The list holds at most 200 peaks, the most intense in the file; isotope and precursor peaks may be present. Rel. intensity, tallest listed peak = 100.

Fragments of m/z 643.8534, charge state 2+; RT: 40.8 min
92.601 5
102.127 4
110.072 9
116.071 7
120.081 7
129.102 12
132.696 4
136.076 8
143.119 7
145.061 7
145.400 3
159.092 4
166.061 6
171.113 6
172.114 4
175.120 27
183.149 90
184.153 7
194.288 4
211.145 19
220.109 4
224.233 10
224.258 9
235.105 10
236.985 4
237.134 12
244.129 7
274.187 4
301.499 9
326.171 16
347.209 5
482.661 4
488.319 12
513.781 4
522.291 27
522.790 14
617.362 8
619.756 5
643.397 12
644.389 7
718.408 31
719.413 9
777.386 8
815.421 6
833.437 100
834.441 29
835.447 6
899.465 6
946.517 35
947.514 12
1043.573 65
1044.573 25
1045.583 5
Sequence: SGVPIDTETIVR, 0.99
PTMs: none
Calculated mass: 1285.6878 Da
Precursor error: +3.5 ppm
Bond coverage: 9 of 11
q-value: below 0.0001
Organism: Streptomyces peucetius
Order taken from the database: S1-G2, T9-I10
Labelled peaks:
y1+	175.120
y2+	274.187
y4+	488.319
y5+	617.362
y6+	718.408
y7+	833.437
y8+	946.517
y9+	1043.573
y9++	522.291
b2+	145.061
b3+	244.129
y7-H2O+	815.421
y9-NH3++	513.781
int(PI-CO)	183.149
int(PI)	211.145
int(PID)	326.171
int(PI-CO) iso1	184.153
y9++ iso1	522.790
y6+ iso1	719.413
y7+ iso1	834.441
y7+ iso2	835.447
y8+ iso1	947.514
y9+ iso1	1044.573
y9+ iso2	1045.583

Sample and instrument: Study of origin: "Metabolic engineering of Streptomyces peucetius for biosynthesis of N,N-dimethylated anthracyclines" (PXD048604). The sample analysed here came from Streptomyces peucetius subsp. caesius. Digest: trypsin. Acquired on Q Exactive HF with HCD.